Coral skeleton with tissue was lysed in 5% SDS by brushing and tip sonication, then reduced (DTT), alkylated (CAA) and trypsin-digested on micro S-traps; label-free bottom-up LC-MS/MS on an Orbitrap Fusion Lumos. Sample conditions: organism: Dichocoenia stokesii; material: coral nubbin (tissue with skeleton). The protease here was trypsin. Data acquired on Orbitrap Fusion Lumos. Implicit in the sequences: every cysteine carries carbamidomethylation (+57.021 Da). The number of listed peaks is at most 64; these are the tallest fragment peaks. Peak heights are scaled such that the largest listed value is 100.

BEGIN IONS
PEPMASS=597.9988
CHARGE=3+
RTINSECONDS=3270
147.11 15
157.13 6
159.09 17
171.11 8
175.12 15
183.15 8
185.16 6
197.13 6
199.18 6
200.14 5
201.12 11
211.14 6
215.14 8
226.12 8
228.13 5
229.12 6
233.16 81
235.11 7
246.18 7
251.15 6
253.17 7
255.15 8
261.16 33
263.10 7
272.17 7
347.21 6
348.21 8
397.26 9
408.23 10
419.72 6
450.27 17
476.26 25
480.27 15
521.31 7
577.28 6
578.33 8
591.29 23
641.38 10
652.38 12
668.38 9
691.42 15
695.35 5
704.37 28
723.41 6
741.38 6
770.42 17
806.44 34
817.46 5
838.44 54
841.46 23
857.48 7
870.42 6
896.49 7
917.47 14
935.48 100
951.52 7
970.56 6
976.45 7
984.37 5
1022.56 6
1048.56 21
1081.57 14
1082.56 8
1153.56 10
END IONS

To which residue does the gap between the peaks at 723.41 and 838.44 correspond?
Observed 115.03, residue mass 115.03, matched to aspartate (D).

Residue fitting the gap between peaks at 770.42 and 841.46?
The residue matching the gap of 71.04 is alanine (A), residue mass 71.04.

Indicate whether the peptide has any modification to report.
No.

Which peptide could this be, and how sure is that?
LRPLGDADLAEMLHLK
Estimated confidence: firm, 99%

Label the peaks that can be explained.
147.11,y1+
397.26,y3+
641.38,y5+
770.42,y6+
841.46,y7+
652.38,b6+
723.41,b7+
838.44,b8+
419.72,b8++
951.52,b9+
476.26,b9++
1022.56,b10+
704.37,y13-H2O++
253.17,b2-NH3+
175.12,b3-H2O++
896.49,precursor++
Further peaks fit a co-eluting peptide: FLEDLQGFVK (2+, m/z 598.32): y2+ 246.18, b2+ 261.16, y4+ 450.27, y5+ 578.33, y6+ 691.42, y7+ 806.44, y8+ 935.48, y9+ 1048.56